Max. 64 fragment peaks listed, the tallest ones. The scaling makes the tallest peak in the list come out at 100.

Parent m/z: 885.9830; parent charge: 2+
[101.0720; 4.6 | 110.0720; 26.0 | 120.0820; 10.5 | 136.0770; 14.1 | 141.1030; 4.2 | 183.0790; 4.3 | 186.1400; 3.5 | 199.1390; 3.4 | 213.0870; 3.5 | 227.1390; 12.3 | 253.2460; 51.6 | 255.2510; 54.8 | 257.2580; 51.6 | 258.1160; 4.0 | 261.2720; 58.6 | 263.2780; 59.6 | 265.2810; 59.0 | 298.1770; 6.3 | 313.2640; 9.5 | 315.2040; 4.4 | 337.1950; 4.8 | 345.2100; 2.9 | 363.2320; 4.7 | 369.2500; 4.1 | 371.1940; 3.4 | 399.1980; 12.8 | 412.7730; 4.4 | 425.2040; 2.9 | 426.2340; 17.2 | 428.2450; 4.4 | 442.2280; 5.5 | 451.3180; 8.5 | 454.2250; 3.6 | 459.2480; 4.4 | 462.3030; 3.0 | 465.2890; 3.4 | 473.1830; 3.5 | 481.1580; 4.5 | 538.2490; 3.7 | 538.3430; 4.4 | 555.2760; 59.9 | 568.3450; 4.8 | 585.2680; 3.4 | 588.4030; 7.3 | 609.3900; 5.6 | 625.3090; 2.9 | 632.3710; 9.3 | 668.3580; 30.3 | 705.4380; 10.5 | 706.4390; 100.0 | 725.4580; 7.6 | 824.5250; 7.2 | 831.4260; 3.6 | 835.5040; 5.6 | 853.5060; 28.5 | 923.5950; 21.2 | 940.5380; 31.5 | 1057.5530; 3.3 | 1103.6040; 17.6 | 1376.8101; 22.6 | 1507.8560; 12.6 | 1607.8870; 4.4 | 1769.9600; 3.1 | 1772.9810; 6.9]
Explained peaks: imm Q (101.0720), imm F (120.0820), imm Y (136.0770), b2 (227.1390), b3 (298.1770), int. QEL (371.1940), b4 (426.2340), int. LAQE (442.2280), y1 (451.3180), b5-NH3 (538.2490), y2 (538.3430), b5 (555.2760), y3 (609.3900), b6 (668.3580), y4 (706.4390), b7 (831.4260), y5-H2O (835.5040), y5 (853.5060), y6 (940.5380), y7 (1103.6040)
Leading candidate: (ac)-ALAQELYSFPASK(tmtpro), probability 99%
Modified residues: acetylation on the N-terminus and a TMTpro tag on K13
Molecular formula: C76[13C]7H128N16[15N]2O24
Mass error: -0.6 ppm
Intensity explained: 39%
Backbone bonds with an ion: 11 of 12
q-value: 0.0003

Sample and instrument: The sample material stems from Cricetulus griseus. Conditions of this sample: run type: fraction series; strain: CHO-K1 GS; material: cells; extract: tryptic peptides, high pH reversed-phase fraction; fraction: fraction 3. Proteolysis was carried out with trypsin. MS instrument: timsTOF Pro.